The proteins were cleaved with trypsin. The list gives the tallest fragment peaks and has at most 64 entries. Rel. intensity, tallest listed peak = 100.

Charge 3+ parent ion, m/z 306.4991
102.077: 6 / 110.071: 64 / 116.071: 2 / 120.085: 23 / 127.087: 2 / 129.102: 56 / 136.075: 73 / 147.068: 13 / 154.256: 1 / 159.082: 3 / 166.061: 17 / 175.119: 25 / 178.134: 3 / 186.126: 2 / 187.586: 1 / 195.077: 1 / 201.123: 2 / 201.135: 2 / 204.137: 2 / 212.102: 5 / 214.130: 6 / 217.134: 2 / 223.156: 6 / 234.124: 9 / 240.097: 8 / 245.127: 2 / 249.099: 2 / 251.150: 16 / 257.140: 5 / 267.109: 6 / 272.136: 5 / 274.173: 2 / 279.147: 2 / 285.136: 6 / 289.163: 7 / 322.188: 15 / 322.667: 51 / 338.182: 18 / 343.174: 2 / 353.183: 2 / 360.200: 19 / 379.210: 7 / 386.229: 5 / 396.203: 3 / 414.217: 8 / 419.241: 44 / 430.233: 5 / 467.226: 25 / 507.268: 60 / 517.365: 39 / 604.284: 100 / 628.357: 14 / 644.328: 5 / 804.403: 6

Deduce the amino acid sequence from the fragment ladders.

Since the precursor at m/z 306.4991 has charge 3+, its neutral mass is 916.475 Da.

The y-ion series, read from the C-terminus, with a start of 19.018 (water plus a proton):
y1 175.119: +156.101 = R
y2 338.182: +163.063 = Y
y3 467.226: +129.044 = E
y4 604.284: +137.058 = H
y6 804.403: +200.119 = a gap consistent with L/I + S, or T + V
MH+ exceeds the last y ion by 113.08, corresponding to L/I

What the steps support is L<200.119>HEYR; they leave the rest open. L stands for leucine or isoleucine, which have the same mass.

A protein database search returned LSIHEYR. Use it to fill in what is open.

200.119 Da is SI, whose residues add up to 200.116.
The peptide's calculated mass is 916.477 Da.

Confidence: near certain
Labelled peaks: 604.28 [y4] | 136.08 [imm Y] | 110.07 [imm H] | 175.12 [y1] | 467.23 [y3] | 338.18 [y2] | 804.40 [y6] | 201.12 [b2] | 217.13 [b4-H2O^2]